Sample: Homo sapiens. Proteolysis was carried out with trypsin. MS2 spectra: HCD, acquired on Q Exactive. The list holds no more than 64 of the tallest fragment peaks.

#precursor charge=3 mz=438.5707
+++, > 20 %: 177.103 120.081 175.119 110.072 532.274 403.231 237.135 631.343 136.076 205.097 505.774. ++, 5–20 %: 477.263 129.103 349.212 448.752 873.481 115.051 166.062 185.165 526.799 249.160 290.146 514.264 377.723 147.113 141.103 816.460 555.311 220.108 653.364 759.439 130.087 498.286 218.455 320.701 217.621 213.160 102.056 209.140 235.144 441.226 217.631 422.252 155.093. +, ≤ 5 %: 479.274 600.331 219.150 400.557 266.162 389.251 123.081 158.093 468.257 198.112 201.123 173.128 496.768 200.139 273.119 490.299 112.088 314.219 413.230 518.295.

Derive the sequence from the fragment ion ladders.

Precursor (3+) at m/z 438.5707: neutral mass 1312.690 Da.

The y ladder begins at 19.018 (water plus a proton) and is read from the C-terminus:
y1 175.119: +156.101 = R
y2 290.146: +115.027 = D
y3 403.231: +113.085 = L/I
y4 532.274: +129.043 = E
y5 631.343: +99.069 = V
y(n) 873.481: +242.138 = a gap consistent with E + L/I, or K + N
Whole peptide (MH+) minus the last y ion: 440.22 = a stretch of undetermined residues

b series, N-terminal end first, starting from the mass of a proton (1.007):
b2 205.097: +204.090 = a gap consistent with F + G
b4 441.226: +236.129 = a gap consistent with H + V

So far the sequence reads <204.090><236.129><242.138>VELDR, with masses in place of the unread parts. L is written for L/I.

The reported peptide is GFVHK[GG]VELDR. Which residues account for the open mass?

- GF: calculated 204.090, observed 204.090
- VH: calculated 236.127, observed 236.129
- K[GG]: calculated 242.138, observed 242.138
Its calculated mass is 1312.689 Da, and the precursor gives 1312.690.

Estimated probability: 99%
Marked peaks: 102.056: Imm-E, 110.072: Imm-H, 112.088: Imm-R-NH3, 120.081: Imm-F, 158.093: y1-NH3, 175.119: y1, 177.103: a2, 205.097: b2, 209.140: int. VH-CO, 237.135: int. VH, 273.119: y2-NH3, 290.146: y2, 403.231: y3, 413.230: a4, 441.226: b4, 479.274: int. VHK[GG], 496.768: y7-H2O^2, 505.774: y7^2, 514.264: y4-H2O, 532.274: y4, 555.311: y8^2, 631.343: y5, 873.481: y6